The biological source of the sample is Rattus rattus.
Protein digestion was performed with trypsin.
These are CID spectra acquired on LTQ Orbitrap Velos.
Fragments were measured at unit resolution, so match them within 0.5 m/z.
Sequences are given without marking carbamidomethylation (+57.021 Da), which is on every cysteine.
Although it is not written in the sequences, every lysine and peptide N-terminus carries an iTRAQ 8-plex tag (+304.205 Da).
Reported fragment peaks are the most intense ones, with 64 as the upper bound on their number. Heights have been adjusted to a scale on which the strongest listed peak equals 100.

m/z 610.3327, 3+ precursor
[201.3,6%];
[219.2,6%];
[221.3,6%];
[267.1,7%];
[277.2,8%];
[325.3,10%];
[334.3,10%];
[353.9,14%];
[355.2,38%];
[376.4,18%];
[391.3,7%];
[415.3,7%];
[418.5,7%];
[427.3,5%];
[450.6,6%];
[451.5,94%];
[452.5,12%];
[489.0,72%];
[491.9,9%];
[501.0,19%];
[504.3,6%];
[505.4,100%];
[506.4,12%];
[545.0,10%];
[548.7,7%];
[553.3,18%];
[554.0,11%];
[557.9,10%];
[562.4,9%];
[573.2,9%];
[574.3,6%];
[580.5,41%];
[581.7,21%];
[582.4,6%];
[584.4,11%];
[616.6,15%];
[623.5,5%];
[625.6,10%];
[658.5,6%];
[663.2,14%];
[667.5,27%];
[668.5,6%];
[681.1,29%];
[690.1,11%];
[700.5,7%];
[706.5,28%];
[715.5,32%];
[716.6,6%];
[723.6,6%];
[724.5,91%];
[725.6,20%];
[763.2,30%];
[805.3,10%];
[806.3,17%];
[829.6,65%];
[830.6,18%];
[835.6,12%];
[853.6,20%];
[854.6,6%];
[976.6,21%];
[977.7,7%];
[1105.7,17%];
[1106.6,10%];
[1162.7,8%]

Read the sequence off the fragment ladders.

The precursor ion at m/z 610.3327 carries charge 3+, so its neutral mass is 1827.976 Da.

Take water plus a proton (19.018) as the start and read the y series from the C-terminus:
y1 451.5: +432.5 = K(+304.21)
y2 580.5: +129.0 = E
y3 667.5: +87.0 = S
y4 724.5: +57.0 = G
y5 853.6: +129.1 = E
The gap from the last y ion to the whole peptide (MH+) is 975.4, which corresponds to a gap (residues unknown)

b-ion series, N-terminus onward, starting at 1.007 (a proton):
b1 376.4: +375.4 = A with the terminal +304.21
b2 505.4: +129.0 = E
b4 715.5: +210.1 = a gap that fits L/I + P (order open)
b5 829.6: +114.1 = N
b6 976.6: +147.0 = F
b7 1105.7: +129.1 = E
b8 1162.7: +57.0 = G
Gap from the last b ion to MH+ - H2O: 648.3 = a gap (residues unknown)

The steps fix AE[gap 210.1]NFEGSEK, where a mass stands for residues that they leave open.

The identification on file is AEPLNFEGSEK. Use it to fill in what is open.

210.1 = PL (calculated 210.137)
Calculated mass 1827.983 Da; observed 1827.976 Da.

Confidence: high
Fragment assignments: [(451.5, "y1"), (580.5, "y2"), (667.5, "y3"), (334.3, "y3(2+)"), (724.5, "y4"), (853.6, "y5"), (427.3, "y5(2+)"), (501.0, "y6(2+)"), (557.9, "y7(2+)"), (663.2, "y9(2+)"), (376.4, "b1"), (505.4, "b2"), (715.5, "b4"), (829.6, "b5"), (415.3, "b5(2+)"), (976.6, "b6"), (489.0, "b6(2+)"), (1105.7, "b7"), (553.3, "b7(2+)"), (1162.7, "b8"), (625.6, "b9(2+)"), (690.1, "b10(2+)"), (562.4, "y2-18"), (706.5, "y4-18"), (835.6, "y5-18"), (418.5, "y5-18(2+)"), (491.9, "y6-18(2+)"), (584.4, "b3-18"), (616.6, "b9-18(2+)"), (681.1, "b10-18(2+)"), (452.5, "y1 isotope"), (506.4, "b2 isotope"), (668.5, "y3 isotope"), (716.6, "b4 isotope"), (725.6, "y4 isotope"), (830.6, "b5 isotope"), (854.6, "y5 isotope"), (977.7, "b6 isotope"), (1106.6, "b7 isotope")]